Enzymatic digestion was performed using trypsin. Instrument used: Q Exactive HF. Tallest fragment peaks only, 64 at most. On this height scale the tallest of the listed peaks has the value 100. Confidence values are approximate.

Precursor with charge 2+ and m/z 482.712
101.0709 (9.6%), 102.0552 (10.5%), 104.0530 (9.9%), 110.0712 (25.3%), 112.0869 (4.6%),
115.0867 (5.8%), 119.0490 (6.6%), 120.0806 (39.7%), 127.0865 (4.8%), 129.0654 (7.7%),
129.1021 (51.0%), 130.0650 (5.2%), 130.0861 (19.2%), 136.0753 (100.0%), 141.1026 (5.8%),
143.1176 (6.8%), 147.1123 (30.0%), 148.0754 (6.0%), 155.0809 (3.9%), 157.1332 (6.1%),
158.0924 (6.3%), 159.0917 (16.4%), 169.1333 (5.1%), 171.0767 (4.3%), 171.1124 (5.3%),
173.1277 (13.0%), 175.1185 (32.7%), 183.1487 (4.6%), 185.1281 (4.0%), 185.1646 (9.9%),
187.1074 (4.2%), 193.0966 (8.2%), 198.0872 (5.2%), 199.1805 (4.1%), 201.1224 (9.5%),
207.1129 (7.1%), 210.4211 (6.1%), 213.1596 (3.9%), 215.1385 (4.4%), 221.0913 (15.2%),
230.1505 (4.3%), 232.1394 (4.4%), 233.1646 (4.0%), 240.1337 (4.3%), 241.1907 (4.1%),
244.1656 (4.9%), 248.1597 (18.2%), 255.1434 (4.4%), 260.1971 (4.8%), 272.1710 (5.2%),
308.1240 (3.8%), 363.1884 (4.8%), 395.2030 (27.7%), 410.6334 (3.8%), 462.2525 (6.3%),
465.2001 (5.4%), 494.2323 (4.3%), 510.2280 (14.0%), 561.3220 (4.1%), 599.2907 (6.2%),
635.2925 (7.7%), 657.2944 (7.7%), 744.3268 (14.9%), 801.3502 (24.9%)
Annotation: 112.0869: immonium R-NH3; 120.0806: immonium F; 136.0753: immonium Y; 158.0924: y1-NH3; 175.1185: y1; 193.0966: a2; 221.0913: b2; 232.1394: y2; 308.1240: b3; 395.2030: y3; 510.2280: y4; 657.2944: y5; 744.3268: y6; 801.3502: y7
First choice: YGSFDYGR, probability 0.99
Calculated mass: 963.4086 Da
Explained intensity: 42%
Backbone bonds with an ion: 7 of 7
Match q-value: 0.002
Observed mass: 963.409 Da
Peptide ends: one end was not made by the enzyme
Residues the ladder does not order: none